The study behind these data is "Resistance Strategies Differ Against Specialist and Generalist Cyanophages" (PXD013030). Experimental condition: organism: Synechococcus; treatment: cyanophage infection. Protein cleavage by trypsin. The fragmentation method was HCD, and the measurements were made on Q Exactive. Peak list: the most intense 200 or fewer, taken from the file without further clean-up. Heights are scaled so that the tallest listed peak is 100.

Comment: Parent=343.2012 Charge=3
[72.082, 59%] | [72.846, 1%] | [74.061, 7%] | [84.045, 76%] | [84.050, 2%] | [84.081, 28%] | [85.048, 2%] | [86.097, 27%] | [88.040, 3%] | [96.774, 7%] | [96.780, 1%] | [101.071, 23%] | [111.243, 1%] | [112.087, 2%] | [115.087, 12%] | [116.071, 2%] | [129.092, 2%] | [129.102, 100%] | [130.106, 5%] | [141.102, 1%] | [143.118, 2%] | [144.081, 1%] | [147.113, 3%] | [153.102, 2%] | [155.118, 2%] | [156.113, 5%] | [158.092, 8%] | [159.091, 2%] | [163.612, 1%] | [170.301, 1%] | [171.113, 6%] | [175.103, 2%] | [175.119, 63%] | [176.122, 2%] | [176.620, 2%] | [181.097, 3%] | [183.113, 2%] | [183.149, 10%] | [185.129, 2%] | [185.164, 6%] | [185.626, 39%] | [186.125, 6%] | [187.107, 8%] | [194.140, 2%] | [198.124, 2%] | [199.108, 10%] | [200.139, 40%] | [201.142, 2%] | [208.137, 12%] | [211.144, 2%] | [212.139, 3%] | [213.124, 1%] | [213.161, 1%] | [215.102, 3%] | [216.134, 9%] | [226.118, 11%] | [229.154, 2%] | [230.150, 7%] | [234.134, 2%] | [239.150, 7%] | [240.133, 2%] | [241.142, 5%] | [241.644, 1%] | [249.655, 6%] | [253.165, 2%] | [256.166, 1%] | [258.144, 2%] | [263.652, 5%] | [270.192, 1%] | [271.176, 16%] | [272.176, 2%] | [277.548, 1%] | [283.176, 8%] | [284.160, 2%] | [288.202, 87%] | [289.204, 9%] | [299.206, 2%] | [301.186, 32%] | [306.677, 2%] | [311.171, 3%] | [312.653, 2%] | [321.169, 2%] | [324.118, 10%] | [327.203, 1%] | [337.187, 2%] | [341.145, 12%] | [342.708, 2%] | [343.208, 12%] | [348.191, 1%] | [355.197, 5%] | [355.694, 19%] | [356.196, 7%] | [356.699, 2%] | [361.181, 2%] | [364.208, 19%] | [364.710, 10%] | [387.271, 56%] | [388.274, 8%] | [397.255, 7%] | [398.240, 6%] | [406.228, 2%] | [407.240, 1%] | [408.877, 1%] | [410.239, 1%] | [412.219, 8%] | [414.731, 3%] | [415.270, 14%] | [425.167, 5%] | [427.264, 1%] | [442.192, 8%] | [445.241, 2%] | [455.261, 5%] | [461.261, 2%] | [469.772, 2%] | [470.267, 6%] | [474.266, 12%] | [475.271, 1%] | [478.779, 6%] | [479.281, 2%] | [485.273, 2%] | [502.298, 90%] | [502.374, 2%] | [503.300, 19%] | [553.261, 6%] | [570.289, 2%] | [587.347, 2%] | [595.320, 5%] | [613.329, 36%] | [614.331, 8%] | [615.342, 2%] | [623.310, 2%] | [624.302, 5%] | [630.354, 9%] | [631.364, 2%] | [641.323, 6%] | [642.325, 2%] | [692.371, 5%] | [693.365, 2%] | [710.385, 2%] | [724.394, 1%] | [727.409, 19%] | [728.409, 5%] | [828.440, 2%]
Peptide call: AKTPQDVLR
Conf.: almost certain, 99%
Modifications: none
Calculated monoisotopic mass: 1026.5822 Da
Precursor error: -0.4 ppm
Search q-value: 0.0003
Order taken from the database: none
Assignments:
502.298 → y4
288.202 → y2
84.045 → immonium Q-NH3
175.119 → y1
72.082 → immonium V
387.271 → y3
200.139 → b2
185.626 → y3-NH3^2
613.329 → y5-NH3
301.186 → b3
84.081 → immonium K-NH3
86.097 → immonium L/I
101.071 → immonium Q
355.694 → y6-NH3^2
364.208 → y6^2
727.409 → y6
503.300 → y4 isotope
271.176 → y2-NH3
341.145 → PQD internal
226.118 → PQ internal
199.108 → TP internal
364.710 → y6^2 isotope
630.354 → y5
289.204 → y2 isotope
158.092 → y1-NH3
283.176 → b3-H2O
442.192 → TPQD internal
614.331 → y5-NH3 isotope
187.107 → DV-CO internal
388.274 → y3 isotope
230.150 → KT internal
74.061 → immonium T
356.196 → y6-NH3^2 isotope
185.164 → VL-CO internal
398.240 → b4
641.323 → b6
478.779 → y8^2
470.267 → y8-NH3^2
171.113 → TP-CO internal
186.125 → y3-NH3^2 isotope
263.652 → b5^2
728.409 → y6 isotope
455.261 → KTPQ internal
624.302 → b6-NH3
414.731 → y7^2
181.097 → TP-H2O internal
88.040 → immonium D
212.139 → KT-H2O internal
215.102 → DV internal
469.772 → y8-H2O^2
183.113 → b2-NH3
201.142 → b2 isotope
623.310 → b6-H2O
85.048 → immonium Q-NH3 isotope
642.325 → b6 isotope
710.385 → y6-NH3
312.653 → b6-NH3^2
485.273 → y4-NH3
194.140 → y3^2
272.176 → y2-NH3 isotope
284.160 → b3-NH3
176.122 → y1 isotope
112.087 → immonium R-NH3
479.281 → y8^2 isotope
306.677 → y5-H2O^2
321.169 → b6^2
356.699 → y6-NH3^2 2nd isotope
198.124 → PQ-CO internal
213.161 → VL internal
270.192 → y2-H2O
327.203 → KTP internal